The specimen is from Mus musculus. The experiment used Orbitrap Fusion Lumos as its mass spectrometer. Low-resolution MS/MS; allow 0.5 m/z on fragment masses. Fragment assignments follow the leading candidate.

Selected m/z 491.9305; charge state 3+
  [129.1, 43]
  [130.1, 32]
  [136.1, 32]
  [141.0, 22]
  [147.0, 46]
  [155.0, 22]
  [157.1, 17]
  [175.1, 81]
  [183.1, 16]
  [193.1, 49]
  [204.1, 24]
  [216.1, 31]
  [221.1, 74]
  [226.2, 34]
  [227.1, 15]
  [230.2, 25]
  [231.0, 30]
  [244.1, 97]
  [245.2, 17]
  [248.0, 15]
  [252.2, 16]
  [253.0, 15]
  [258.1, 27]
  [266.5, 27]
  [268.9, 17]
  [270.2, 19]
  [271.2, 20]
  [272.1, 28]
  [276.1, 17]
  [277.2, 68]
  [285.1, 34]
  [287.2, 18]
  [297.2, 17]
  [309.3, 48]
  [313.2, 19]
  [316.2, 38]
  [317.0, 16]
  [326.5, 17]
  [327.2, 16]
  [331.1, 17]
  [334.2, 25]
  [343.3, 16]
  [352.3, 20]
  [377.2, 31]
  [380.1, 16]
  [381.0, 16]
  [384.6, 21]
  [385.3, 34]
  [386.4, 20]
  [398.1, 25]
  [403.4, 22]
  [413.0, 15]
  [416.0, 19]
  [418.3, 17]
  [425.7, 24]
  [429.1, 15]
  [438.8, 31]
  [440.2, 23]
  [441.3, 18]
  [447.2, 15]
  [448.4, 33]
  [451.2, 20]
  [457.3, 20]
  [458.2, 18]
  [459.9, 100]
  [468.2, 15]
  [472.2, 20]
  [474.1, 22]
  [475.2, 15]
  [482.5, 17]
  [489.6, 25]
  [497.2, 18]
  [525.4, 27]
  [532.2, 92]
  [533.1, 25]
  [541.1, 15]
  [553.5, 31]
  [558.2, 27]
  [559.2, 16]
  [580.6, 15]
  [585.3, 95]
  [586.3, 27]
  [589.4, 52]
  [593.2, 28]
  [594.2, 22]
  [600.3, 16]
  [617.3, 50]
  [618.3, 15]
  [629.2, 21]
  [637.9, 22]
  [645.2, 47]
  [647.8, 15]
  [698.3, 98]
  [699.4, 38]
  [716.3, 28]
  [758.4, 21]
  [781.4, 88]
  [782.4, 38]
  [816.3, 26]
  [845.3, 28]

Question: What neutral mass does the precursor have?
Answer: First m/z − 1.00728, then × 3: 1472.770 Da.

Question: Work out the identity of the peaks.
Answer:
- 147.0: y1
- 244.1: y2
- 343.3: y3
- 558.2: y5
- 629.2: y6
- 758.4: y7
- 270.2: b2
- 193.1: b3++
- 532.2: b4
- 266.5: b4++
- 645.2: b5
- 716.3: b6
- 845.3: b7
- 533.1: b4 isotope

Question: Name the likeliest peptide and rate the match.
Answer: {"IRDM[Oxidation]IAEASQVPK": "secure"}

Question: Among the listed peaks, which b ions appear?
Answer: b2, b3, b4, b5, b6 and b7.

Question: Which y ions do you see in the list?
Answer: y1, y2, y3, y5, y6 and y7.